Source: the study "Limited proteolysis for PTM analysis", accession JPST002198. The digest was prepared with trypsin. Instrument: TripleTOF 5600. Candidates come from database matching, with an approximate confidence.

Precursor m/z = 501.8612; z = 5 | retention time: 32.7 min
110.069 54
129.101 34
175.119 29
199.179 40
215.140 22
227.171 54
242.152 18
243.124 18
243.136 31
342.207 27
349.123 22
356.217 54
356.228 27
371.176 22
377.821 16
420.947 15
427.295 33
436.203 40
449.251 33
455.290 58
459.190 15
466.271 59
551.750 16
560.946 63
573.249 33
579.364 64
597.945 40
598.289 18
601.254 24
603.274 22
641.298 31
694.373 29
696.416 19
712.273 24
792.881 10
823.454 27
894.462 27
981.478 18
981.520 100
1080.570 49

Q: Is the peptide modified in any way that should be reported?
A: No modifications to list.

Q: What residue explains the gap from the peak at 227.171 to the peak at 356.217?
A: The peaks are 129.046 apart, matching glutamate (E) with residue mass 129.043.

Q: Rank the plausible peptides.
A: ILEVLQEPDNHHVSAEDLYKR 99%

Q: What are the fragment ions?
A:
110.069 → Imm-H
175.119 → y1
199.179 → a2
215.140 → internal LE-CO
227.171 → b2
243.136 → internal LE
356.217 → b3
449.251 → y3-NH3
455.290 → b4
466.271 → y3
560.946 → y14 3+
579.364 → y4
696.416 → b6
894.462 → y7
1080.570 → y9

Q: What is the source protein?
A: Ferric uptake regulation protein (fur, P0A9B1, Escherichia coli), residues 22 to 42.